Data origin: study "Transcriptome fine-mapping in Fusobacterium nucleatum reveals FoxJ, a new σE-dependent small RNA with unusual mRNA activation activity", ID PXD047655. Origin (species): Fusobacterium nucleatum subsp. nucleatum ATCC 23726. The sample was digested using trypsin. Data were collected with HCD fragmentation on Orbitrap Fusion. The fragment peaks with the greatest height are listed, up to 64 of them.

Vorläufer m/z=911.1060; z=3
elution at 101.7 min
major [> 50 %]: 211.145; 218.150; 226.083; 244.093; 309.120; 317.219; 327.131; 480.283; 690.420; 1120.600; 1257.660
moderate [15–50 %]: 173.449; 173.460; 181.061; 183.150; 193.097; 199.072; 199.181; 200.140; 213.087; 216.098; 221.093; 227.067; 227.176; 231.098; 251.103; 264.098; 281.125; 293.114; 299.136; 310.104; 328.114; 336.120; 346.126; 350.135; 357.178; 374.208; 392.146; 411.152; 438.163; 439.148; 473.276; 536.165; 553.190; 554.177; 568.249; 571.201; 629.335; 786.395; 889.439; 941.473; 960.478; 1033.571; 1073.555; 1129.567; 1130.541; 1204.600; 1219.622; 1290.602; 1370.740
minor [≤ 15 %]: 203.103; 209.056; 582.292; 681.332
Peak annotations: 226.083 b2-H2O+; 244.093 b2+; 690.420 y6+; 218.150 y2+; 1257.660 y11+; 327.131 b3-H2O+; 1120.600 y10+; 317.219 y3+; 480.283 y4+; 211.145 int(PL); 346.126 int(TED); 183.150 int(PL-CO); 374.208 int(PLY); 227.067 b2-NH3+; 216.098 a2+; 199.181 int(LL-CO); 350.135 int(GYE); 221.093 int(YG); 1033.571 y9+; 200.140 y2-H2O+; 231.098 int(TE); 328.114 b3-NH3+; 473.276 int(PLYV); 193.097 int(YG-CO); 336.120 int(DYG); 629.335 y11++; 1370.740 y12+; 571.201 b5-H2O+; 213.087 int(TE-H2O); 293.114 int(YE); 1129.567 y19++; 227.176 int(LL); 203.103 int(TE-CO)
Potential peptides:
1. ENTEDYGYEFLLHSNTQPLYVAK: probable
Modifications: none
Formula: C124H179N29O41
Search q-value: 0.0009
From protein: Putative dipeptidase (pepD2, D5RFX7)
Position in protein: 350-372